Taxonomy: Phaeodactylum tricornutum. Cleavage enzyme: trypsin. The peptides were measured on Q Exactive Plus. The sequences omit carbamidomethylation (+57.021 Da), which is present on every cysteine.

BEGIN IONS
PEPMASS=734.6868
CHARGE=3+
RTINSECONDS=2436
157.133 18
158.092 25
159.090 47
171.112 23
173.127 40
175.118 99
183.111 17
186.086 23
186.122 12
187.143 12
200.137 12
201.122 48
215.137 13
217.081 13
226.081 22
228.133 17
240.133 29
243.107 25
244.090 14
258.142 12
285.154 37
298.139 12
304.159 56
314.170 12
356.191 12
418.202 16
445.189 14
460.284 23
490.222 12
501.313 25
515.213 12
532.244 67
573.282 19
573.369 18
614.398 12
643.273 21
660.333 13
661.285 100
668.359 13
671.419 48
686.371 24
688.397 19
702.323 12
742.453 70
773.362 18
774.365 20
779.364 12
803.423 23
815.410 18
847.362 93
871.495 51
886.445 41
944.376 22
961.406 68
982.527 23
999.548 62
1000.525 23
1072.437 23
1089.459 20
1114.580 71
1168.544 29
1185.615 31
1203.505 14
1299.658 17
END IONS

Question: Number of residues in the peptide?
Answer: Length: 18 residues.

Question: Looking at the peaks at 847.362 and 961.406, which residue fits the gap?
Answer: The gap equals 114.044 and corresponds to asparagine (N), which has a residue mass of 114.043.

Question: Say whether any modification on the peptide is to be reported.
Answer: No, none.

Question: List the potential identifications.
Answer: LSDEKIEALNQNWENNER
ID confidence: almost certain

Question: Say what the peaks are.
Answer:
ion	m/z
y1-NH3	158.092
immonium W	159.090
a2	173.127
y1	175.118
b2-H2O	183.111
internal-LN-CO	200.137
b2	201.122
internal-EN-H2O	226.081
internal-LN	228.133
internal-EK-H2O	240.133
internal-NQ	243.107
internal-EN	244.090
internal-EK	258.142
b3-H2O	298.139
y2	304.159
internal-IEA	314.170
internal-LNQ	356.191
y3	418.202
b4	445.189
y4-NH3	515.213
y4	532.244
b5	573.282
y5-H2O	643.273
y5	661.285
b6-H2O	668.359
b6	686.371
b7	815.410
y6	847.362
b8	886.445
y7-NH3	944.376
y7	961.406
y8-NH3	1072.437
y8	1089.459
y9	1203.505